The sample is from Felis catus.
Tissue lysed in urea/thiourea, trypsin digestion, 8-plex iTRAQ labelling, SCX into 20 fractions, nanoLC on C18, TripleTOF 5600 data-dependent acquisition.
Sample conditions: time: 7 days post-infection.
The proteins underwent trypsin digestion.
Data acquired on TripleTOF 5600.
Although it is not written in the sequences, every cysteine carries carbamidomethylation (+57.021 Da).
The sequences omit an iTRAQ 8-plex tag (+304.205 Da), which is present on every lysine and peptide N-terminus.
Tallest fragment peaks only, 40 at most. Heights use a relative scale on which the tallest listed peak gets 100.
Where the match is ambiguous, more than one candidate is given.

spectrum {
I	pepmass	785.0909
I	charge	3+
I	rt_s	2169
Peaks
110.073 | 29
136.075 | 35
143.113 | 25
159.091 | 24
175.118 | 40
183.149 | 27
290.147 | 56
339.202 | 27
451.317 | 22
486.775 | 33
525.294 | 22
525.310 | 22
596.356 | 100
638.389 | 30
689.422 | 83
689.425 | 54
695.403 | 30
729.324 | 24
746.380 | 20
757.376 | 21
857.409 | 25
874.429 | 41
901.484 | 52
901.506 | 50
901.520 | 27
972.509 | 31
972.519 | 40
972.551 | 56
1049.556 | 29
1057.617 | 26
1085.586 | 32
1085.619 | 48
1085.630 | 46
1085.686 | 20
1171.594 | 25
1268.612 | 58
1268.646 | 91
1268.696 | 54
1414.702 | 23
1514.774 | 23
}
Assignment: RLDPDAIPSPIQVIEDDR
ID confidence: low, 50%
Other possibilities: RIDPDAIPSPIQVIEDDR (low, 50%)
Mass alone cannot separate the I and L versions.
Observed mass: 2352.251 Da
Peak assignments (best match): [(175.118, "y1"), (290.147, "y2"), (339.202, "internal-PIQ"), (486.775, "b6²⁺"), (689.425, "b3"), (746.380, "y6"), (857.409, "y7-NH3"), (874.429, "y7"), (901.506, "b5"), (901.520, "b14-H2O²⁺"), (972.551, "b6"), (1085.630, "b7"), (1171.594, "y10"), (1268.646, "y11")]